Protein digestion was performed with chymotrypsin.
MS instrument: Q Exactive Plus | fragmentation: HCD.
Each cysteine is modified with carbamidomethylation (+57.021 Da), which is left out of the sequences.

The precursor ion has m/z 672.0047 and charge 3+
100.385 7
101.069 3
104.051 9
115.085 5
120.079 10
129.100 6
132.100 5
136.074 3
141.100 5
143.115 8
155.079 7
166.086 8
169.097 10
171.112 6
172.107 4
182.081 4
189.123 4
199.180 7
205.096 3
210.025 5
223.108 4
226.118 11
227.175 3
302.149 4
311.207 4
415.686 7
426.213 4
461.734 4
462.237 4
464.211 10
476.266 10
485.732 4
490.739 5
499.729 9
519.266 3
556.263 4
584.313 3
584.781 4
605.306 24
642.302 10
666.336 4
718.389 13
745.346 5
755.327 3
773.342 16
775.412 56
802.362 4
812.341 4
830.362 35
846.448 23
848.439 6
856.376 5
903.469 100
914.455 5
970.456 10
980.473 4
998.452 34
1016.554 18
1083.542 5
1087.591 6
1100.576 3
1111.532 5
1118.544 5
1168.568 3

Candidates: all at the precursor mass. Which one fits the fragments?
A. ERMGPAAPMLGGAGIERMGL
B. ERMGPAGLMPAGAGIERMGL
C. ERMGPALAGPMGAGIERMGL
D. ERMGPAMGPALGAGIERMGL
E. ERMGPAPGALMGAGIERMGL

D = ERMGPAMGPALGAGIERMGL. For the b and y ions, the match counts are 13 for A, 13 for B, 13 for C, 20 for D and 13 for E.

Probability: 99%
Annotation: 104.051 -> immonium M, 132.100 -> y1, 169.097 -> int PA, 171.112 -> y2-H2O, 189.123 -> y2, 226.118 -> int GPA, 415.686 -> b8++, 464.211 -> b9++, 476.266 -> y4, 499.729 -> b10++, 584.313 -> y12-NH3++, 584.781 -> b12++, 605.306 -> y5, 642.302 -> b6, 718.389 -> y6, 745.346 -> a7, 755.327 -> b7-H2O, 773.342 -> b7, 775.412 -> y7, 830.362 -> b8, 846.448 -> y8, 903.469 -> y9, 970.456 -> a10, 998.452 -> b10, 1016.554 -> y10, 1083.542 -> a11, 1087.591 -> y11, 1111.532 -> b11, 1168.568 -> b12